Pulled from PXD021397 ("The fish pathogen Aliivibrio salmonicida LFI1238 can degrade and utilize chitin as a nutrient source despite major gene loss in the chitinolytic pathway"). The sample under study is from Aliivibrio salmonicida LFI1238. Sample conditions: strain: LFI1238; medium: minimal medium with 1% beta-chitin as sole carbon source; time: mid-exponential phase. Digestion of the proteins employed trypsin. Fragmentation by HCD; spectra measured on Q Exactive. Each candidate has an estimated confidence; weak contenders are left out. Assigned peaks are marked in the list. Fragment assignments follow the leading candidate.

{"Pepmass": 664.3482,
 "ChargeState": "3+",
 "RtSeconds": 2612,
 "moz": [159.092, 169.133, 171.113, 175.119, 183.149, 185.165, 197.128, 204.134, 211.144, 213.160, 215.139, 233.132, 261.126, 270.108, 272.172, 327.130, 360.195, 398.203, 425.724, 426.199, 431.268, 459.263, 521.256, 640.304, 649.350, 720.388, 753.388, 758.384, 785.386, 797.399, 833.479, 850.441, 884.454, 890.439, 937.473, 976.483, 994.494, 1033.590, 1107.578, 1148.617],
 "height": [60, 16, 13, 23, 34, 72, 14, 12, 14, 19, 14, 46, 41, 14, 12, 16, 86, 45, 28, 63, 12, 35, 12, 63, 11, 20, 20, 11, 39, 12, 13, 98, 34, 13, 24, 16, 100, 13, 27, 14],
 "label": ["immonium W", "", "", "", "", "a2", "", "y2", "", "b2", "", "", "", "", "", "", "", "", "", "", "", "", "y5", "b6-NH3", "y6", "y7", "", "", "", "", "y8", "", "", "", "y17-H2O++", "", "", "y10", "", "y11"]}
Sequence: VIWGSNWDSLLAKDTTGK [0.90]
Modifications: none | Error: +3.4 ppm | Explained intensity: 27% | Source protein: Pyruvate dehydrogenase E1 component (aceE, B6ELF6) | Neutral mass: 1990.023 Da
Likely also present: M[Oxidation]IVVPNGGVIGSPITNYSR, charge 3, m/z 664.02; its peaks: y1 at 175.119; b2 at 261.126; b3 at 360.195; b4 at 459.263; y6 at 753.388; y7 at 850.441; y9 at 994.494; y10 at 1107.578